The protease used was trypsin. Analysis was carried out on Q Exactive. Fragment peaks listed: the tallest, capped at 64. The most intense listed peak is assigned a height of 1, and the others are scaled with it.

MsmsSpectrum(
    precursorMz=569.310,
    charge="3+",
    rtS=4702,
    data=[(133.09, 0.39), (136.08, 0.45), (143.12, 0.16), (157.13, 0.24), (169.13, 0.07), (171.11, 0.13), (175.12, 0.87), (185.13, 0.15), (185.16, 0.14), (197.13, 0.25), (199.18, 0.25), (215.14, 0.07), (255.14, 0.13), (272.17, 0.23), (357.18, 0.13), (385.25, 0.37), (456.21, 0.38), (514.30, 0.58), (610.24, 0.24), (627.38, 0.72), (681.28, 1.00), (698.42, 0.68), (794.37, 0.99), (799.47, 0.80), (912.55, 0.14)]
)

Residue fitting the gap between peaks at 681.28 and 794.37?
They sit 113.09 apart, and that matches leucine or isoleucine (L/I) (residue mass 113.08).

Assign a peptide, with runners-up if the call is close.
HVDEEALLTAIELPR
ID confidence: confident
Lower-ranked matches: none close

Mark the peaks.
int AL-28 (157.13), y1 (175.12), int AL (185.13), int LT-18 (197.13), int LT (215.14), y2-17 (255.14), y2 (272.17), y3 (385.25), y4 (514.30), b5 (610.24), y5 (627.38), b6 (681.28), y6 (698.42), b7 (794.37), y7 (799.47), y8 (912.55)

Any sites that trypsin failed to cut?
No, none.

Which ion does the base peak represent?
m/z 681.28 is b6: the first 6 residues (HVDEEA), charge 1+.